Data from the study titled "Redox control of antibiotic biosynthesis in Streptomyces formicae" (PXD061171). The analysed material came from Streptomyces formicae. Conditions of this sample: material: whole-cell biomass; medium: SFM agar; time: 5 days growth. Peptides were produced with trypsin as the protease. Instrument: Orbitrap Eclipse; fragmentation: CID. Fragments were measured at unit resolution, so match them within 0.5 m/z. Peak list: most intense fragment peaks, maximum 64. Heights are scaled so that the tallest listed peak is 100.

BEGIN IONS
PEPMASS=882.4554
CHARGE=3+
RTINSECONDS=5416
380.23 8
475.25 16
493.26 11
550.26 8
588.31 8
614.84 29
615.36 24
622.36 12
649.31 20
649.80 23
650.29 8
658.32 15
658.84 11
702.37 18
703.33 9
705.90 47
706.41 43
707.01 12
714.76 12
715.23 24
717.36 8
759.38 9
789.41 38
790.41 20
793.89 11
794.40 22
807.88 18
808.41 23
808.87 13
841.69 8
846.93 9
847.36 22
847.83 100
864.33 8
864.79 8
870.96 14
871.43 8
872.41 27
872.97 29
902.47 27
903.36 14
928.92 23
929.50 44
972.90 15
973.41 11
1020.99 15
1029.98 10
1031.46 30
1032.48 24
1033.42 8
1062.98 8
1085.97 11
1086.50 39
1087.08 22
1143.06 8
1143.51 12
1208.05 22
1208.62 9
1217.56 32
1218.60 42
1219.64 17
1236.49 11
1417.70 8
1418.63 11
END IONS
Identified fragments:
y4+: 475.25
y5+: 588.31
y6+: 702.37
y7+: 789.41
y8+: 902.47
y9+: 1031.46
y10+: 1217.56
y12+: 1417.70
b2+: 493.26
b3+: 622.36
b4+: 759.38
b4++: 380.23
b7++: 550.26
b8++: 614.84
b9++: 658.32
b10++: 714.76
b11++: 808.41
b13++: 928.92
b15++: 1029.98
b16++: 1086.50
b17++: 1143.06
b18++: 1208.05
b10-H2O++: 705.90
b5+ or b12++: 872.41
y6+ M+1: 703.33
y7+ M+1: 790.41
y8+ M+1: 903.36
y9+ M+1: 1032.48
Matches:
- [TMTpro]-STEHLLNESLWELSNINEGR - confident, 99%
Modifications: a TMTpro tag on the N-terminus | Molecular formula: C108[13C]7H182N30[15N]2O39 | Precursor mass error: +1.0 ppm | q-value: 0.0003 | Protein: Terpene synthase (KY5_6300, A0A291QID3) | Protein's organism: Streptomyces formicae | Measured neutral mass: 2644.344 Da | Order taken from the database: S1-T2, L5-N7, G19-R20